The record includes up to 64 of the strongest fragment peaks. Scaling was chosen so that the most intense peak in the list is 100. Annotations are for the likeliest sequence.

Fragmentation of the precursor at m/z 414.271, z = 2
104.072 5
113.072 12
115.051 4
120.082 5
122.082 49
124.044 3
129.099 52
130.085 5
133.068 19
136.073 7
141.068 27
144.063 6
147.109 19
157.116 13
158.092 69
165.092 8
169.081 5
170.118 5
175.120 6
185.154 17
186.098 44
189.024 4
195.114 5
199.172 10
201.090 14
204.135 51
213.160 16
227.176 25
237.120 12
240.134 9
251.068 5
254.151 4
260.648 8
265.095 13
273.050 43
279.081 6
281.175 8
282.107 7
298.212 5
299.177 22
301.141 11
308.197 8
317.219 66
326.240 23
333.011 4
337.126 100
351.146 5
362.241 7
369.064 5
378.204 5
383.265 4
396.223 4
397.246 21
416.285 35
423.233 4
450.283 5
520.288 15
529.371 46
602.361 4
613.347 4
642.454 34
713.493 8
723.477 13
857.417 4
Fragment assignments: 130.09 y(1)-NH3 | 158.09 a(2) | 204.14 y(2) | 298.21 internal ALL | 317.22 y(3) | 383.27 internal LVIG | 416.29 y(4) | 529.37 y(5) | 642.45 y(6) | 713.49 y(7)
First choice: NALLVIGK (confidence 0.99)
Matched intensity: 30%
Cleavages seen: 6 of 7
Observed mass: 826.527 Da
Order not shown by the fragments: G7-K8

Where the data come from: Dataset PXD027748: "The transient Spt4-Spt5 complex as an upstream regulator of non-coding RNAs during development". Organism(s): Paramecium tetraurelia. Recorded for this sample: material: whole-cell extract; time: beginning of sexual cycle (meiosis); medium: WGP medium, then starved; extract: anti-FLAG immunoprecipitate. Digestion was done with trypsin. Data acquired on Q Exactive.